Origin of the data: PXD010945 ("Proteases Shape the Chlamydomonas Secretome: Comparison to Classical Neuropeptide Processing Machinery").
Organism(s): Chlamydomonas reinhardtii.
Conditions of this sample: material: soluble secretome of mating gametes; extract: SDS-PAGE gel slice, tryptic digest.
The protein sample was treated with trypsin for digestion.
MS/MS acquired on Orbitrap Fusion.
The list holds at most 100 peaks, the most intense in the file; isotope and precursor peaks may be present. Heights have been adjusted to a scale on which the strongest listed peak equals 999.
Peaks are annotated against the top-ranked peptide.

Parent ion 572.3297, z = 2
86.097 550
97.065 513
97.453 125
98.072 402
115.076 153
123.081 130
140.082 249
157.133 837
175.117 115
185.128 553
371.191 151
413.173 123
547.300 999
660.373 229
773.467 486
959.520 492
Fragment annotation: 86.097 = imm. L/I, 157.133 = a2, 175.117 = y1, 185.128 = b2, 371.191 = b4, 547.300 = y4, 660.373 = y5, 773.467 = y6, 959.520 = y8
Best match: ALADLLPFQR 99%
Modified residues: none
Calculated monoisotopic mass: 1142.6448 Da
Bonds covered: 5 of 9
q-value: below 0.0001
Source protein: pyruvate, phosphate dikinase (CHLRE_17g734548v5, A0A2K3CR97)
Order not fixed by the main ion series: A1-L2, A3-D4, P7-Q9